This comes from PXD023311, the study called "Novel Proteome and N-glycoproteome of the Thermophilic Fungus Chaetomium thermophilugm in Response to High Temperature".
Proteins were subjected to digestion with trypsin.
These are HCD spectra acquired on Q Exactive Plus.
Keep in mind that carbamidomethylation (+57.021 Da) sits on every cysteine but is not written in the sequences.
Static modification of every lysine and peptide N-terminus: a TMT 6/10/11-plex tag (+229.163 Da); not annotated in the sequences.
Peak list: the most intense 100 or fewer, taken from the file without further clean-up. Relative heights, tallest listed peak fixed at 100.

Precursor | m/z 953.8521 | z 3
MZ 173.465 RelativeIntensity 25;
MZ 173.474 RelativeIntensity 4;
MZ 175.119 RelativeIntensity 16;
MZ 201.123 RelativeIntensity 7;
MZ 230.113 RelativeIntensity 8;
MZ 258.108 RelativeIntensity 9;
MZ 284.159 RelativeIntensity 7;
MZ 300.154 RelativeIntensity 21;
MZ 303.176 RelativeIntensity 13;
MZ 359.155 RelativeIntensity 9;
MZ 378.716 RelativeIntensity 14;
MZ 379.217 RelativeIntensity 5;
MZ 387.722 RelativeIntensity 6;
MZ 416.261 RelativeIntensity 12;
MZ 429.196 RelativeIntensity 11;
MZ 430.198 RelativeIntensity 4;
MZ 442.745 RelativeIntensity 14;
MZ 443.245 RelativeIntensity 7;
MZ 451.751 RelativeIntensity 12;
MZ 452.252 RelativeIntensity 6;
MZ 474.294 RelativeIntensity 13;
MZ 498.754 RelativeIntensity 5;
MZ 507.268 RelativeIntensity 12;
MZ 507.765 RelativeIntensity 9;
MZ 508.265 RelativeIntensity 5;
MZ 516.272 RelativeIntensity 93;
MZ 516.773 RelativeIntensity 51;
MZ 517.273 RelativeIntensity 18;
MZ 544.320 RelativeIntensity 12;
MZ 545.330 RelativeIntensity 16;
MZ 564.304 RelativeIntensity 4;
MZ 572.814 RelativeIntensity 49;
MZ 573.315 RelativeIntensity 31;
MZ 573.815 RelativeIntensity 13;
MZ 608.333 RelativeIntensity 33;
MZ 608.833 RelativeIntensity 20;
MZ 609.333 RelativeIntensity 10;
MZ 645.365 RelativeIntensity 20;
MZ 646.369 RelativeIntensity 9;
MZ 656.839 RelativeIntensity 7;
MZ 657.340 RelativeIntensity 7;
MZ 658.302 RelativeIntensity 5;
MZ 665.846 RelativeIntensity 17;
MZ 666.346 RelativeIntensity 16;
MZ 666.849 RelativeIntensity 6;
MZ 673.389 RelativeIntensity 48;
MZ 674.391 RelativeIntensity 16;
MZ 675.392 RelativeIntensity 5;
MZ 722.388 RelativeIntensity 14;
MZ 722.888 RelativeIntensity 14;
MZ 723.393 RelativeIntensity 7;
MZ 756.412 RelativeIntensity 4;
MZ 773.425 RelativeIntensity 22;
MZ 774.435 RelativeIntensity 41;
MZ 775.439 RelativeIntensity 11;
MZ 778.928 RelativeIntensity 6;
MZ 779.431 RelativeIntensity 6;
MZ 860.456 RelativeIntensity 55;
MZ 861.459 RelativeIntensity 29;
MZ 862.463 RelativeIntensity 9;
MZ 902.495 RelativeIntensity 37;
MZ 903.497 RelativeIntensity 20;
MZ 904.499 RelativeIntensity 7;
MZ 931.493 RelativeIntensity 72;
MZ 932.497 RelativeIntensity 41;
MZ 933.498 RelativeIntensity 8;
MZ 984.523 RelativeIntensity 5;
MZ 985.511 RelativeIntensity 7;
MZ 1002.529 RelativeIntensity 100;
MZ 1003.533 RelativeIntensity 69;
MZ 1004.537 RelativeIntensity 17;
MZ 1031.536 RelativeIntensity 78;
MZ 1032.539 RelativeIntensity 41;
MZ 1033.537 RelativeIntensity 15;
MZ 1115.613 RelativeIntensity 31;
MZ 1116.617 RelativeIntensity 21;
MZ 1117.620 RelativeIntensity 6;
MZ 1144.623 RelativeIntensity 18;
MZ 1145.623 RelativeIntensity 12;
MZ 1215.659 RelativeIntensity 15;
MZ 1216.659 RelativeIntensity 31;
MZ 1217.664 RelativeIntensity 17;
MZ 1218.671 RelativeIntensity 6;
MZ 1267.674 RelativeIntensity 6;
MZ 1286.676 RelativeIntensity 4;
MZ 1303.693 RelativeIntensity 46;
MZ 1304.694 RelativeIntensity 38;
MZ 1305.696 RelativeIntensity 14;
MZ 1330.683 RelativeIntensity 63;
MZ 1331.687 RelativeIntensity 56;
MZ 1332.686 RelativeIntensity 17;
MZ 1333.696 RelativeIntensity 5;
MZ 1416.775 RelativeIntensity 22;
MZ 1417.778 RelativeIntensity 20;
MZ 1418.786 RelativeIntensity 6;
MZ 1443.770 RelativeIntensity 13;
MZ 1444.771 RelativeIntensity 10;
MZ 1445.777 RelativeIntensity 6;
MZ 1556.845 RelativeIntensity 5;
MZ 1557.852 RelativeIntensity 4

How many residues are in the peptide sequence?
Length: 24 residues.

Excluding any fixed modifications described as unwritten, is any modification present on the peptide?
Nope.

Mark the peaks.
m/z 175.119: y1 +R
m/z 303.176: y2 +Q
m/z 416.261: y3 +L
m/z 544.320: y4 +Q
m/z 645.365: y5 +T
m/z 773.425: y6 +Q
m/z 860.456: y7 +S
m/z 931.493: y8 +A
m/z 1002.529: y9 +A
m/z 1115.613: y10 +L
m/z 1216.659: y11 +T
m/z 1303.693: y12 +S
m/z 1416.775: y13 +I
m/z 474.294: b2 +LM
m/z 545.330: b3 +A
m/z 673.389: b4 +Q
m/z 774.435: b5 +T
m/z 902.495: b6 +Q
m/z 1031.536: b7 +E
m/z 1144.623: b8 +L
m/z 1215.659: b9 +A
m/z 1330.683: b10 +D
m/z 1443.770: b11 +I
m/z 1556.845: b12 +I
m/z 984.523: y9-H2O
m/z 985.511: y9-NH3
m/z 1286.676: y12-NH3
m/z 201.123: internal IS
m/z 230.113: internal QT
m/z 258.108: internal QE
m/z 300.154: internal LAD
m/z 359.155: internal TQE
m/z 429.196: internal ELAD
m/z 430.198: internal ELAD+i
m/z 646.369: y5+i
m/z 674.391: b4+i
m/z 675.392: b4+2i
m/z 775.439: b5+i
m/z 861.459: y7+i
m/z 862.463: y7+2i
m/z 903.497: b6+i
m/z 904.499: b6+2i
m/z 932.497: y8+i
m/z 933.498: y8+2i
m/z 1003.533: y9+i
m/z 1004.537: y9+2i
m/z 1032.539: b7+i
m/z 1033.537: b7+2i
m/z 1116.617: y10+i
m/z 1117.620: y10+2i
m/z 1145.623: b8+i
m/z 1217.664: y11+i
m/z 1218.671: y11+2i
m/z 1304.694: y12+i
m/z 1305.696: y12+2i
m/z 1331.687: b10+i
m/z 1332.686: b10+2i
m/z 1333.696: b10+3i
m/z 1417.778: y13+i
m/z 1418.786: y13+2i
m/z 1444.771: b11+i
m/z 1445.777: b11+2i
m/z 1557.852: b12+i

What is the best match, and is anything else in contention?
1. LMAQTQELADIISTLAASQTQLQR | firm

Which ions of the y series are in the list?
y1, y2, y3, y4, y5, y6, y7, y8, y9, y10, y11, y12 and y13.

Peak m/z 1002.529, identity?
m/z 1002.529 = y9; the last 9 residues (AASQTQLQR), charge 1+.

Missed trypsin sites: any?
No.

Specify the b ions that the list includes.
b2, b3, b4, b5, b6, b7, b8, b9, b10, b11 and b12.